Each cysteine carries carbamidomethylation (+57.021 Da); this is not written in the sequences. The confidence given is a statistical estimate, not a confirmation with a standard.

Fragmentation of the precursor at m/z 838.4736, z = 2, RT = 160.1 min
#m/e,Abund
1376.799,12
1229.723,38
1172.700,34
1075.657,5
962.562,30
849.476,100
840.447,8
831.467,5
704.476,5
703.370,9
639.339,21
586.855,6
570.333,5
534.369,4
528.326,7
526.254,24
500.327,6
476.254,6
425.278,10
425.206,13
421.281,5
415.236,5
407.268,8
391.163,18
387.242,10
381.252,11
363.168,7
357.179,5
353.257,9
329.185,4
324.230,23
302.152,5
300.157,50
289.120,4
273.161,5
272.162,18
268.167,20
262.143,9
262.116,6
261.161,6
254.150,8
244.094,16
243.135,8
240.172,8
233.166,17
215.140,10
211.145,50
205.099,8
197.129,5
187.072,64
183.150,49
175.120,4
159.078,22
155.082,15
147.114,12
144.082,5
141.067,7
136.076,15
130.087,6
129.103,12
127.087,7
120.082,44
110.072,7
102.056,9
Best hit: GEIFGPILPILTYDK (almost certain)
Molecular formula: C81H126N16O22
Calculated monoisotopic mass: 1674.9233 Da
Explained intensity: 83%
Bond coverage: 12 of 14
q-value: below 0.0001
Protein: Aldehyde dehydrogenase (CAALFM_C100410CA, A0A1D8PC76)
Measured neutral mass: 1674.933 Da
Order taken from the database: G1-E2, P9-I10
Fragment ions:
147.11  y1
262.14  y2
425.21  y3
526.25  y4
639.34  y5
849.48  y7
962.56  y8
1075.66  y9
1172.70  y10
586.86  y10^2
1229.72  y11
1376.80  y12
187.07  b2
300.16  b3
129.10  y1-18
130.09  y1-17
831.47  y7-18
159.08  a2
272.16  a3
127.09  internal-GP-28
155.08  internal-GP
183.15  internal-PI-28
197.13  internal-LT-18
205.10  internal-FG
211.15  internal-PI
215.14  internal-LT
233.17  internal-IF-28
243.14  internal-EI
261.16  internal-IF
268.17  internal-GPI
302.15  internal-FGP
324.23  internal-PIL
381.25  internal-GPIL
415.24  internal-IFGP
421.28  internal-PILP
425.28  internal-PILT
534.37  internal-PILPI
703.37  internal-PILTYD
102.06  Imm-E
120.08  Imm-F
136.08  Imm-Y

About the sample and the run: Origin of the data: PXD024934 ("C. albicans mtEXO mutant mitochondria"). This one is from Candida albicans. The sample: material: isolated mitochondria; extract: FASP trypsin digest. Digestion of the proteins employed trypsin. Instrument: LTQ Orbitrap Elite; fragmentation: HCD.